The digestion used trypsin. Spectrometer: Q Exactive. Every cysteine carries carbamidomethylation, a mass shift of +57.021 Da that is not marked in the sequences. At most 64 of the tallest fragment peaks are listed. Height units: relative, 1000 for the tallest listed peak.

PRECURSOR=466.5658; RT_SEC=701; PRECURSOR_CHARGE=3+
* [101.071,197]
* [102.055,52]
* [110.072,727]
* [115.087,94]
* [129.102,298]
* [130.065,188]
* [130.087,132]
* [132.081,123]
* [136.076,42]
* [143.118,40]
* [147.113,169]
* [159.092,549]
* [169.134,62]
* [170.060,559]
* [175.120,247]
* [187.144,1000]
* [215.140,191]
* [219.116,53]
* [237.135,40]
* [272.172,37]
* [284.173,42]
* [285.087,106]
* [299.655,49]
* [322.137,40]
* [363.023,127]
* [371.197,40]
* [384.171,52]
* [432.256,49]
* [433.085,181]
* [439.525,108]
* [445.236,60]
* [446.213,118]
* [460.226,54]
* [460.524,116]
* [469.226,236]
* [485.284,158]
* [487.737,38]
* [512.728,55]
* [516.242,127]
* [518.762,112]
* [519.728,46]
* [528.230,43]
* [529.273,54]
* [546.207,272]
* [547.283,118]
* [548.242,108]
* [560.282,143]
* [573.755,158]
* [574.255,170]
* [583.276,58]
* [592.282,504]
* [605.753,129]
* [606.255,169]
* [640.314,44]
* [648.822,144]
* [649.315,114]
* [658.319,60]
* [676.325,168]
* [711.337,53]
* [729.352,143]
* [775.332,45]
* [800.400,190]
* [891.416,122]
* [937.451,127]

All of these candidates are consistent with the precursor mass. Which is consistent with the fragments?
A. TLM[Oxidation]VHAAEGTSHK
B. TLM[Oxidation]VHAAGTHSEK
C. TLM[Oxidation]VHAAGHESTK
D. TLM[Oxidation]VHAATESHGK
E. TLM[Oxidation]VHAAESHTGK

A, sequence TLM[Oxidation]VHAAEGTSHK.

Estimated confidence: 0.99
Interpreted peaks: 147.11 y1, 284.17 y2, 371.20 y3, 529.27 y5, 658.32 y6, 729.35 y7, 800.40 y8, 937.45 y9, 469.23 y9++, 518.76 y10++, 592.28 y11++, 648.82 y12++, 215.14 b2, 299.66 b5++, 129.10 y1-H2O, 130.09 y1-NH3, 640.31 y6-H2O, 711.34 y7-H2O, 460.23 y9-H2O++, 560.28 y11-CH4SO++, 583.28 y11-H2O++, 187.14 a2, 445.24 parent-CH4SO+++, 237.14 internal VH, 384.17 internal M[Oxidation]VH, 102.06 immonium E, 110.07 immonium H, 649.32 y12++ isotope
Probably mixed in: WDGM[Oxidation]SQEDKER [z=3] - 175.12 y1, 432.26 y3, 547.28 y4, 676.33 y5, 891.42 y7